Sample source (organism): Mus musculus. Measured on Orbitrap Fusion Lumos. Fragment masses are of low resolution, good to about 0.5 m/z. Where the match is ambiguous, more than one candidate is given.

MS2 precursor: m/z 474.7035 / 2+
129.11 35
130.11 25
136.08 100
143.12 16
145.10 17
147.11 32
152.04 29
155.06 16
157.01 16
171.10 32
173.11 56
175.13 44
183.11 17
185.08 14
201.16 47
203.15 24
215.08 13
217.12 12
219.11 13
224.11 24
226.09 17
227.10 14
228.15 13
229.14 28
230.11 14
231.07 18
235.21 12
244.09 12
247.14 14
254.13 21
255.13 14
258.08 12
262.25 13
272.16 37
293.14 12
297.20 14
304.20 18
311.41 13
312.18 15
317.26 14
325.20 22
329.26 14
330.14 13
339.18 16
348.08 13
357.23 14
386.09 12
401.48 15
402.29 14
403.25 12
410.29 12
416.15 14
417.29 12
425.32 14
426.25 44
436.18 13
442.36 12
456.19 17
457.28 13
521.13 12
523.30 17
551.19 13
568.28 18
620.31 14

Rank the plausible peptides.
#1 M(ox)T(ph)PPPPGR, 99%

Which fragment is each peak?
y4+ 426.25, y1+ 175.13, b2-H3PO4+ 231.07, y5+ 523.30, y3-NH3+ 312.18, y3+ 329.26, y6+ or b5+ 620.31, y2-NH3+ 215.08

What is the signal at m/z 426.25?
m/z 426.25 represents y4+, namely the last 4 residues (PPGR), charge 1+.

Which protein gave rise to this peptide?
Semaphorin-7A (Sema7a, Q9QUR8), residues 1 to 8.

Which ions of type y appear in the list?
y1, y3, y4 and y5.